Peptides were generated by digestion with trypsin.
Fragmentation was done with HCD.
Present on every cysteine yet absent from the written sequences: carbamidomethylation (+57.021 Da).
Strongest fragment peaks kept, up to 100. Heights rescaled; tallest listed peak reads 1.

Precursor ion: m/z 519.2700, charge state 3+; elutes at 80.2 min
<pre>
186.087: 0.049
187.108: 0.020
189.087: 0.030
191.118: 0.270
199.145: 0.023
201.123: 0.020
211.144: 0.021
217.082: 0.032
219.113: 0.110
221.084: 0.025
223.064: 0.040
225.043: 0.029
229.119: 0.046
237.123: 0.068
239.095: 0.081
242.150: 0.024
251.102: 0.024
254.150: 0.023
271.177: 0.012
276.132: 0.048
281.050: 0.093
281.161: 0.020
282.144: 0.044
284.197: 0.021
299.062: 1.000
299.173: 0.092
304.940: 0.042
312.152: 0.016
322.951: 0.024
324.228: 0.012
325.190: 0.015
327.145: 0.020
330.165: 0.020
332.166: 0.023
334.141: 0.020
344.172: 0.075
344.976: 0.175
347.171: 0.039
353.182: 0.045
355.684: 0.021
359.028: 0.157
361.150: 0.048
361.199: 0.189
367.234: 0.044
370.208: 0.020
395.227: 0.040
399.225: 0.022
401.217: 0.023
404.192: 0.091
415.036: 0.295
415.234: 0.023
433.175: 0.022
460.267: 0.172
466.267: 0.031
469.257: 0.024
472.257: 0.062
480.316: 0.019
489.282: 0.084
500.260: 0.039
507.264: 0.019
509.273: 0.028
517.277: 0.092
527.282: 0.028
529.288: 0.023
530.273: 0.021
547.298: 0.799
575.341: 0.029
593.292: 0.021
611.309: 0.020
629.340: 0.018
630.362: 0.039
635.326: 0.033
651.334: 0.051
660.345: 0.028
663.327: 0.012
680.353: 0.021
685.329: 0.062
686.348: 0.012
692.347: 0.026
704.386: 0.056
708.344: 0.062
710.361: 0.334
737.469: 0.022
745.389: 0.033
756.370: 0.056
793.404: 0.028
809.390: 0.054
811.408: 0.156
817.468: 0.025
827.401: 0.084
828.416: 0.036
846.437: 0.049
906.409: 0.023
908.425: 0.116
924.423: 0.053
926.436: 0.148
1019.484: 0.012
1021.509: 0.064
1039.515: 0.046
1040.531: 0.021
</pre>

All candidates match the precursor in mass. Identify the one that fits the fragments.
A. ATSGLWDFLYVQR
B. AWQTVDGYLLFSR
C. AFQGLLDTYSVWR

The answer is C. b and y ions that find a matching peak: 1 for A, 0 for B and 15 for C.

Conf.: almost certain
Fragment assignments: y2 +WR 361.20; y3 +V 460.27; y4 +S 547.30; y5 +Y 710.36; y5++ 355.68; y6 +T 811.41; y7 +D 926.44; y8 +L 1039.52; b2 +AF 219.11; b3 +Q 347.17; b4 +G 404.19; b5 +L 517.28; b6 +L 630.36; b7 +D 745.39; b8 +T 846.44; y2-NH3 344.17; y4-H2O 529.29; y4-NH3 530.27; y5-H2O 692.35; y6-H2O 793.40; y7-H2O 908.43; y8-H2O 1021.51; y11-H2O++ 660.35; a2 191.12; a5 489.28; int(QG) 186.09; int(SV) 187.11; int(DT-CO) 189.09; int(LD-CO) 201.12; int(DT) 217.08; int(LD) 229.12; int(YS) 251.10; int(FQ) 276.13; int(GLL) 284.20; int(QGL) 299.17; int(LDT) 330.17; int(GLLD) 399.23